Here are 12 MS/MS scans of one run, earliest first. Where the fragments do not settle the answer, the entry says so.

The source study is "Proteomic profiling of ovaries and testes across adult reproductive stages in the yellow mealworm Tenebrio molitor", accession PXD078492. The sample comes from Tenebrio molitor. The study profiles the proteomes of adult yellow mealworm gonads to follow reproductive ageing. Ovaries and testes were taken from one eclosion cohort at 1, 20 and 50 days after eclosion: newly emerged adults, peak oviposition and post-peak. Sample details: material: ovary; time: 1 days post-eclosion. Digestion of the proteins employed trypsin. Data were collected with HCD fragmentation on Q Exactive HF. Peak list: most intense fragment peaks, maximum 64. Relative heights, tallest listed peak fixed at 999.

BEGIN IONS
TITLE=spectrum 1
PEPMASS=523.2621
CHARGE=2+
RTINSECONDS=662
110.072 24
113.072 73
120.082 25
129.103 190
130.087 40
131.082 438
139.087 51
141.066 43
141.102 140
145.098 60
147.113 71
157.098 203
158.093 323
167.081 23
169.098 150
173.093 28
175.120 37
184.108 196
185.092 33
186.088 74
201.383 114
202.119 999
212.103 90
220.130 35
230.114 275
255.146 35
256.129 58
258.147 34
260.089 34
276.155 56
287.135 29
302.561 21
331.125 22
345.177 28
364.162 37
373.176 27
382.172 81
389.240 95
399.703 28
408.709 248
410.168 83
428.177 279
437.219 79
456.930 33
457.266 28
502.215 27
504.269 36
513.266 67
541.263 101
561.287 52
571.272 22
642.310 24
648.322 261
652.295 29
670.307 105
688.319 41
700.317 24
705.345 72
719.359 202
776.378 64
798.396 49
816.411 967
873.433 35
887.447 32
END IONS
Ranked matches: unknown

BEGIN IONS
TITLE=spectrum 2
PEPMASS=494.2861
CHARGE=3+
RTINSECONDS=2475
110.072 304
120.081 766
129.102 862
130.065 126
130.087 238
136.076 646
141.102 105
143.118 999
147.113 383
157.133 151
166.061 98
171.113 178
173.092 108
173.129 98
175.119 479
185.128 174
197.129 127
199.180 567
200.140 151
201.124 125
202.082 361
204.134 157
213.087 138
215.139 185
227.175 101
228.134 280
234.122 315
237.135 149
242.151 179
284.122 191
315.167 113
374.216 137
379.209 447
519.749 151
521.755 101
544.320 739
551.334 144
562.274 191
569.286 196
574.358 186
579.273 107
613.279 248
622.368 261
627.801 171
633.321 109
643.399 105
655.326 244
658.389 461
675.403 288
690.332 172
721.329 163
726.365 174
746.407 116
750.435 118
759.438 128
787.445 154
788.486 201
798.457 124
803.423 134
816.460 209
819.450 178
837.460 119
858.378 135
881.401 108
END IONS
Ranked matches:
  TRPPVAAGSVGLAQR as its M+1 isotope	firm, 99%
Bond coverage: 8 of 14; From protein: Medium-chain specific acyl-CoA dehydrogenase, mitochondrial (GEV33_010775, A0A8J6L9G6); Residues: 274-288
Peak assignments: y5 at 544.320, y1 at 175.119, b7-H2O at 675.403, b6 at 622.368, b9-H2O at 819.450, y8 at 787.445, b5 at 551.334, y3 at 374.216, b9 at 837.460, b8 at 750.435, y6 at 643.399

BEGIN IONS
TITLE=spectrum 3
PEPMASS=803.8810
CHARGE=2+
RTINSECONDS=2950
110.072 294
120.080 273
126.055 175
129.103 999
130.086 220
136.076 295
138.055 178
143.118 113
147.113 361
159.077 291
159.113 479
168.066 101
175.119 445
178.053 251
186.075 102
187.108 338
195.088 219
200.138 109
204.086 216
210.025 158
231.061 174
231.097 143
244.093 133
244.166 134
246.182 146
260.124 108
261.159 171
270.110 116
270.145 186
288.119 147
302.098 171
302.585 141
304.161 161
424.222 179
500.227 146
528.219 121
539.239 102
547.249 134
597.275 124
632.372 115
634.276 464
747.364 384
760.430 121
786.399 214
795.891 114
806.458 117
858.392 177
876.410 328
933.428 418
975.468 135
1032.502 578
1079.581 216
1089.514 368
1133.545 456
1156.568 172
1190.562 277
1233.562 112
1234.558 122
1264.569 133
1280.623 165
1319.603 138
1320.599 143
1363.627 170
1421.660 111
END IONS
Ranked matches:
  SVTE(cam)TGVELSNEER	tentative, 50%
  SVTETGVE(cam)LSNEER	speculative, 25%
  something else	speculative, 25%
The fragments leave the site open.
Peak assignments, assuming the first: y9 at 1032.502, a2 at 159.113, y5 at 634.276, y10 at 1133.545, y1 at 175.119, y6 at 747.364, b2 at 187.108, y7 at 876.410, b3-H2O at 270.145, y7-H2O at 858.392, b11-H2O at 1156.568, y2 at 304.161, y11 isotope at 1320.599, y11 at 1319.603, y8 at 975.468, y4 at 547.249

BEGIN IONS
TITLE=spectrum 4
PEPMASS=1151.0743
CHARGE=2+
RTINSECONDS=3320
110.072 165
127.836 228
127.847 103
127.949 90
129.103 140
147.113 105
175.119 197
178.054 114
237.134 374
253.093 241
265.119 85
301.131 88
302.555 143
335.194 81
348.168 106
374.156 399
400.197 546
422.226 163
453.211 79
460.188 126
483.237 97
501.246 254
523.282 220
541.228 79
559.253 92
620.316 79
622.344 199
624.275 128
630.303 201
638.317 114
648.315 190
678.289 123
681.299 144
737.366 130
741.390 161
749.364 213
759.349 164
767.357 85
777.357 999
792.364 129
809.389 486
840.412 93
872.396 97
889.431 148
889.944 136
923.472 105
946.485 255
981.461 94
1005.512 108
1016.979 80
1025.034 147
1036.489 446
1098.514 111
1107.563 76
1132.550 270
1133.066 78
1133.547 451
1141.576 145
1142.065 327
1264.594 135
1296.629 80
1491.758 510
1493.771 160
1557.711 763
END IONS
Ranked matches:
  HDLSGNGKPVSGDISVDVTSTSK as its M+1 isotope	firm, 99%
Bond coverage: 14 of 22; From protein: Apolipophorin (GEV33_014302, A0A8J6LD42); Residues: 1673-1695
Peak assignments: y15 at 1491.758, b8 at 809.389, b12-NH3 isotope at 1133.547, p-NH3++ at 1142.065, b12-NH3 at 1132.550, b2 at 253.093, y5 at 523.282, y6 at 622.344, y13++ at 648.315, imm(H) at 110.072, y4 at 422.226, b18++ at 889.431, p-H2O++ at 1141.576, b7 at 681.299, y1-H2O at 129.103, b13 at 1264.594, y7 at 737.366, b8-NH3 at 792.364, b6 at 624.275, b10 at 1005.512, b3-H2O at 348.168, y1 at 147.113, y9 at 923.472, y3 at 335.194, b4 at 453.211

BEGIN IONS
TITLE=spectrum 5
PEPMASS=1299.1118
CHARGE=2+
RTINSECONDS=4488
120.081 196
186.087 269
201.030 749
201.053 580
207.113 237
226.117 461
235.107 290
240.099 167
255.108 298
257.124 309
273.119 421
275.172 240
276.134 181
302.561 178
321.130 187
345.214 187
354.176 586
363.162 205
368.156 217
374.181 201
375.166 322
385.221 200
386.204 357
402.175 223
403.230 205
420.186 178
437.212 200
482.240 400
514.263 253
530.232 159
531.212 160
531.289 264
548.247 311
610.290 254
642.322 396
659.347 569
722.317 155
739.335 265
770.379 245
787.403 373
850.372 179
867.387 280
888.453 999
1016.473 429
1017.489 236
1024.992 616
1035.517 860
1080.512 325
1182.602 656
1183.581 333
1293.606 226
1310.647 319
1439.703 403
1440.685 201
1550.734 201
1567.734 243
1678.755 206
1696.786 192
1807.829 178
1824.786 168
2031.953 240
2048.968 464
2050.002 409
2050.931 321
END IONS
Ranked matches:
  ANSFQPQQQQEQFFTQQQQQK as its M+1 isotope	firm, 99%
Bond coverage: 15 of 20; From protein: GDP-Man:Man(3)GlcNAc(2)-PP-Dol alpha-1,2-mannosyltransferase (GEV33_013548, A0A8J6L7W3); Residues: 2017-2037
Peak assignments: y7 at 888.453, y8 at 1035.517, y9 at 1182.602, y16++ at 1024.992, int. QPQ at 354.176, y5 at 659.347, y16 at 2048.968, int. QP at 226.117, y16-NH3++ at 1016.473, b3 at 273.119, y11 at 1439.703, y5-NH3 at 642.322, y6 at 787.403, y3-NH3 at 386.204, y17-NH3++ at 1080.512, y10 at 1310.647, b5 at 548.247, int. QQ at 257.124, b3-H2O at 255.108, int. SF at 235.107, b2 at 186.087, int. PQQQQE at 739.335, y4 at 531.289, int. PQQQQ at 610.290, y4-NH3 at 514.263, y6-NH3 at 770.379, y12 at 1567.734, y2 at 275.172, y16-NH3 at 2031.953, int. SF-CO at 207.113, y10-NH3 at 1293.606, b4-H2O at 402.175, y13-NH3 at 1678.755, y3 at 403.230, y12-NH3 at 1550.734, y3-H2O at 385.221, imm(F) at 120.081, int. FQ at 276.134, b4 at 420.186, b5-NH3 at 531.212, b5-H2O at 530.232

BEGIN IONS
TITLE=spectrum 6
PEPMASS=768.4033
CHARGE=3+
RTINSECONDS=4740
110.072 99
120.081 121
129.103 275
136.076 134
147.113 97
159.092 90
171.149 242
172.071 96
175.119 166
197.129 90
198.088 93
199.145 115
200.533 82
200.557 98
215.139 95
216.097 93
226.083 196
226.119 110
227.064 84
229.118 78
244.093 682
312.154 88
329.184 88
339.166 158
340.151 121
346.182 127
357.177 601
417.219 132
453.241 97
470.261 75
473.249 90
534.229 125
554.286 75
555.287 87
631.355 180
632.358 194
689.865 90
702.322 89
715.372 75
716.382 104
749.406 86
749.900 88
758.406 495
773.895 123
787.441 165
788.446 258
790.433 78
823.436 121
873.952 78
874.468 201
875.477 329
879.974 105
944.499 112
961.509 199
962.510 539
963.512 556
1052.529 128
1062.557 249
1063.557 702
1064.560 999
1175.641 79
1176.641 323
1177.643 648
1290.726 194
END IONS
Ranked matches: no reliable match

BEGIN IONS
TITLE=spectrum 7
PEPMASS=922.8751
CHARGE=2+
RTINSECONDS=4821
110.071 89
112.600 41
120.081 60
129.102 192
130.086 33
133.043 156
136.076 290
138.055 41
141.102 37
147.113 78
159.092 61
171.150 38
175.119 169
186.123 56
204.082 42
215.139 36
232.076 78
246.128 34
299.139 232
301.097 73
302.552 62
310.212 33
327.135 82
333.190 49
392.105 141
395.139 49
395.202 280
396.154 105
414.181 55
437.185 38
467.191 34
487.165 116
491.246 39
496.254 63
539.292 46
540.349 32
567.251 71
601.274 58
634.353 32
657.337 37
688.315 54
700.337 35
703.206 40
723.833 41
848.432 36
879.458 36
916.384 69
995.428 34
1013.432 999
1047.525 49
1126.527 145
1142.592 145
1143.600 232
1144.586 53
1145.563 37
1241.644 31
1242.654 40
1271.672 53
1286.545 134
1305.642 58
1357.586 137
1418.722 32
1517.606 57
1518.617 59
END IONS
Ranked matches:
  YYC(cam)AC(cam)LPGYEGDGYR as its M+1 isotope	firm, 99%
Bond coverage: 9 of 14; From protein: Uncharacterized protein (GEV33_011595, A0A8J6HB69); Residues: 1749-1763
Peak assignments: y9 at 1013.432, imm(Y) at 136.076, y3 at 395.202, a2 at 299.139, y1 at 175.119, imm(C(cam)) at 133.043, y10 at 1126.527, int. C(cam)AC(cam) at 392.105, y12 at 1357.586, y11 at 1286.545, b3 at 487.165, b2 at 327.135, int. C(cam)A at 232.076, y5 at 567.251, y8 at 916.384, y13 isotope at 1518.617, y13 at 1517.606, int. YC(cam)A at 395.139, int. C(cam)A-CO at 204.082, y9-H2O at 995.428

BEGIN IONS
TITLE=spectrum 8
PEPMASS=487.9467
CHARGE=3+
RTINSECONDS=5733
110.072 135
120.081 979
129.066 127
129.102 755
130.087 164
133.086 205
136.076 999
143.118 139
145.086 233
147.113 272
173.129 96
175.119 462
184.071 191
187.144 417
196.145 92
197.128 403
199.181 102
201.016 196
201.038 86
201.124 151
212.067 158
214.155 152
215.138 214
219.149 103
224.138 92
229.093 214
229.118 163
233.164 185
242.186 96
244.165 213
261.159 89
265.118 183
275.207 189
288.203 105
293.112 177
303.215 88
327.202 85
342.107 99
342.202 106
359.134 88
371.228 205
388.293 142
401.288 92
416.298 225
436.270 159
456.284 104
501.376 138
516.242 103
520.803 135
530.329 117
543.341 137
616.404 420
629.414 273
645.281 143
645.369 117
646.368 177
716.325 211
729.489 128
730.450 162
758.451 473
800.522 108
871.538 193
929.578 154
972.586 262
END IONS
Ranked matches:
  NNFLTLENVLKR as its M+1 isotope	firm, 99%
Bond coverage: 9 of 11; From protein: Apolipophorin (GEV33_014302, A0A8J6LD42); Residues: 1228-1239
Peak assignments: imm(F) at 120.081, y6 at 758.451, y1 at 175.119, y5 at 629.414, y8 at 972.586, y3 at 416.298, b2 at 229.093, y7 at 871.538, y7++ at 436.270, b2-NH3 at 212.067, y9++ at 543.341, y2 at 303.215, b3-NH3 at 359.134, int. NVL at 327.202

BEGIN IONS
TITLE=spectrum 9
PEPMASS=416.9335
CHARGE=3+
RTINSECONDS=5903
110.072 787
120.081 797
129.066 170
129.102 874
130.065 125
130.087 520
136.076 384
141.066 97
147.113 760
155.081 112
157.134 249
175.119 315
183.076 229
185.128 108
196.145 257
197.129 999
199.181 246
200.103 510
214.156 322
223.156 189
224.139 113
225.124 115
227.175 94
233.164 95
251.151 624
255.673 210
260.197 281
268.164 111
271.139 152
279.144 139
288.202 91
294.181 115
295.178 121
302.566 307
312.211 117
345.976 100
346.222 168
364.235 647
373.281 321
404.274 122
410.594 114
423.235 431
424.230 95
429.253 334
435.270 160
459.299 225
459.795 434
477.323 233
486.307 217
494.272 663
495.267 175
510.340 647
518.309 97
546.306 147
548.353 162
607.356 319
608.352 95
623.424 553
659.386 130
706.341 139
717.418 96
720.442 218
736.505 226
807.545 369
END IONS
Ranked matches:
  QLAQALIHLLK as its M+1 isotope	firm, 99%
Bond coverage: 7 of 10; From protein: mRNA-decapping enzyme C-terminal domain-containing protein (GEV33_003227, A0A8J6LE92); Residues: 358-368
Peak assignments: y1-H2O at 129.102, imm(H) at 110.072, y1 at 147.113, b5-H2O at 494.272, int. LIH at 364.235, y4 at 510.340, int. IH at 251.151, y5 at 623.424, y1-NH3 at 130.087, int. AQ at 200.103, y8-NH3++ at 459.795, b4-H2O at 423.235, y7 at 807.545, b8-H2O++ at 429.253, a2 at 214.156, y3 at 373.281, b6-H2O at 607.356, y2 at 260.197, int. LA-CO at 157.134, int. LI-CO at 199.181, y6 at 736.505, b7-H2O at 720.442, y4++ at 255.673, int. IH-CO at 223.156, int. ALIH at 435.270, int. AQA at 271.139, y7++ at 404.274, b3-H2O at 295.178, b2-NH3 at 225.124, p-H2O+++ at 410.594, b2-H2O at 224.139, int. LA at 185.128, int. LI at 227.175

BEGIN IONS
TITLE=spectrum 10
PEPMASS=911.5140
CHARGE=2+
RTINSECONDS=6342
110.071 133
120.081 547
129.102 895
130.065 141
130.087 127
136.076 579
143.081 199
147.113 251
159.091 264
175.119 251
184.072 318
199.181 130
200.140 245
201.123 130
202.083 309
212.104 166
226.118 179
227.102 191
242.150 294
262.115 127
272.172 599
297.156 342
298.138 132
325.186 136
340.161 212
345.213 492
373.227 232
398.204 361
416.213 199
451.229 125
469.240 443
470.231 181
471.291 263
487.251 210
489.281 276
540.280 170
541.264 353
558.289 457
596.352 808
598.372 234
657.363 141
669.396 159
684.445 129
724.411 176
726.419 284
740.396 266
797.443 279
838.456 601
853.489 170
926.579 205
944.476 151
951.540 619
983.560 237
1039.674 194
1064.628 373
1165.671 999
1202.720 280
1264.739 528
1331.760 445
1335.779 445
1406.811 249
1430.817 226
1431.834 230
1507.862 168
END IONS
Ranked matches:
  (cam)-GSLTAAVTLLNQPNLPR	speculative, 25%
  something else	fair, 75%
Peak assignments: y10 at 1165.671, y5 at 596.352, y8 at 951.540, y7 at 838.456, y2 at 272.172, y11 at 1264.739, b6 at 558.289, y12 at 1335.779, b5-H2O at 469.240, y9 at 1064.628, b4-H2O at 398.204, b3-H2O at 297.156, b2-H2O at 184.072, b2 at 202.083, int. AAV at 242.150, b8-H2O at 740.396, y1 at 175.119, y13 at 1406.811, int. NQP at 340.161, b5 at 487.251, int. AA at 143.081, b4 at 416.213, int. QP at 226.118, y6 at 724.411, b6-H2O at 540.280, y14 at 1507.862, int. PN at 212.104, b7 at 657.363, int. PNL at 325.186, int. SL at 201.123

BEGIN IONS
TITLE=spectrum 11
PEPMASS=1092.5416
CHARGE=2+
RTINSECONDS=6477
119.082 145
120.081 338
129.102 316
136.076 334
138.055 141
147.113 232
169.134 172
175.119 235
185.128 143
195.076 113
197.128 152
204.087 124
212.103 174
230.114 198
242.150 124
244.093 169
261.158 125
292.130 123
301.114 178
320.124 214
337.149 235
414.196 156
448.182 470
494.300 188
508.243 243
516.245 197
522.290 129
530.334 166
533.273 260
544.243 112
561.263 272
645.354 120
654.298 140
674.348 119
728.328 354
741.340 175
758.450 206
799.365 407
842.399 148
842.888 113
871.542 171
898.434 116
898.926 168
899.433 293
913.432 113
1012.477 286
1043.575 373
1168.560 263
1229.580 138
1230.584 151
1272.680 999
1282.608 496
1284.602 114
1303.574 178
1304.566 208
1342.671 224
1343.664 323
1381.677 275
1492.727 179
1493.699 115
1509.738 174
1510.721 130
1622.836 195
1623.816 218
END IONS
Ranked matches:
  FGDQILQVNGVNVAGYTMEK as its M+1 isotope	good, 85%
  FGDQILQ(deam)VNGVNVAGYTMEK	speculative, 15%
Either deamidation, or the instrument picked a heavier isotope.
Bond coverage: 13 of 19; From protein: PDZ domain-containing protein (GEV33_013944, A0A8J6H678); Residues: 154-173
Peak assignments, assuming the first: y12 at 1282.608, b4 at 448.182, y7 at 799.365, y6 at 728.328, imm(F) at 120.081, imm(Y) at 136.076, y1-H2O at 129.102, y8 isotope at 899.433, y9 at 1012.477, y13 at 1381.677, b5 at 561.263, y11 at 1168.560, a5 at 533.273, y4 at 508.243, y1 at 147.113, b3 at 320.124, int. GDQ at 301.114, y14 at 1509.738, int. GDQI at 414.196, a3 at 292.130, b6 at 674.348, y8 at 898.434, b5-NH3 at 544.243

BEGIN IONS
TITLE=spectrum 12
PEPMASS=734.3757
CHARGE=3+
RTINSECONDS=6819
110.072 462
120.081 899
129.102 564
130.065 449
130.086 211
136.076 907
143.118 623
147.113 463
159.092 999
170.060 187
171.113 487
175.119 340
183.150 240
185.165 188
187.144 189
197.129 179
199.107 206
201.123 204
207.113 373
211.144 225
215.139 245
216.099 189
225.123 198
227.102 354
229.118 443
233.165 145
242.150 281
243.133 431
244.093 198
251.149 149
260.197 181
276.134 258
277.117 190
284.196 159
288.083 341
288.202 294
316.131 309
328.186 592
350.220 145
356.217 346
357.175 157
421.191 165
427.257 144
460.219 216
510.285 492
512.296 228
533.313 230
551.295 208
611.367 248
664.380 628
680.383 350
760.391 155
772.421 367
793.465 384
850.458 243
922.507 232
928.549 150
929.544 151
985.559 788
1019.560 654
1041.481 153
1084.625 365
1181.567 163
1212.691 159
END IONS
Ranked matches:
  VIHSNLWESDPELFC(cam)LIK as its M+1 isotope	firm, 99%
Bond coverage: 12 of 17; From protein: Serine hydroxymethyltransferase (GEV33_010343, A0A8J6HE58); Residues: 28-45
Peak assignments: imm(W) at 159.092, imm(F) at 120.081, y8 at 1019.560, b6 at 664.380, y1-H2O at 129.102, y8++ at 510.285, y1 at 147.113, imm(H) at 110.072, y6 at 793.465, y5 at 680.383, b7 at 850.458, y7 at 922.507, y4 at 533.313, y1-NH3 at 130.086, b5 at 551.295, y3++ at 187.144, a2 at 185.165, y2 at 260.197, int. LFC(cam) at 421.191, b10 at 1181.567, b3 at 350.220